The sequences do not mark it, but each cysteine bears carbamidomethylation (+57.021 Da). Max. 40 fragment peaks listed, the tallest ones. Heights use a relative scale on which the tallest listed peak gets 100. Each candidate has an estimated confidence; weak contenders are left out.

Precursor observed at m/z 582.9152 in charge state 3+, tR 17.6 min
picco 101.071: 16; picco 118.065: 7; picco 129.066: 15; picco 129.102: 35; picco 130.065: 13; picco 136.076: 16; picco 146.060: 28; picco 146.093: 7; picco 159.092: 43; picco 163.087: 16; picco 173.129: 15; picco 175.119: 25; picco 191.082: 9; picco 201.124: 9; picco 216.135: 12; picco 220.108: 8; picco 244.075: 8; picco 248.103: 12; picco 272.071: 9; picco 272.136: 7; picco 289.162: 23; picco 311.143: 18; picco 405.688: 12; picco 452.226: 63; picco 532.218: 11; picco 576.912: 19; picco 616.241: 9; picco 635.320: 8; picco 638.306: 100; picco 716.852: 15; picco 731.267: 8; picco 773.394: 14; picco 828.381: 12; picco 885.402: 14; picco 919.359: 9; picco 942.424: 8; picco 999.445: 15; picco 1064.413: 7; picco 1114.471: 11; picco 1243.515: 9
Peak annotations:
* 175.119 = y1 +R
* 289.162 = y2 +N
* 452.226 = y3 +Y
* 638.306 = y4 +W
* 828.381 = y5 +W[+3.9949]
* 885.402 = y6 +G
* 942.424 = y7 +G
* 999.445 = y8 +G
* 1114.471 = y9 +D
* 1243.515 = y10 +E
* 919.359 = b9
* 272.136 = y2-17
* 311.143 = y4-17^2+
* 272.071 = b2-17
* 616.241 = b5-17
* 731.267 = b6-17
* 101.071 = a1
* 576.912 = parent-18^3+
* 216.135 = int SK
* 220.108 = int GW[+3.9949]-28
* 248.103 = int GW[+3.9949]
* 136.076 = Y immonium
* 159.092 = W immonium
Best hit: QCSKEDGGGW[+3.9949]WYNR
Match confidence: 0.90
Formula: C74H103N23O25S; Calculated monoisotopic mass: 1745.7216 Da; Share of listed intensity explained: 67%; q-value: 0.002; Measured neutral mass: 1745.724 Da

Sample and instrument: Species of origin: Mus musculus. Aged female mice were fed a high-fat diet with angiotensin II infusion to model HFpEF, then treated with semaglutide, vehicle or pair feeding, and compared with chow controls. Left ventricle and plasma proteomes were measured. Digestion enzyme: trypsin. Note that fragmentation was by HCD.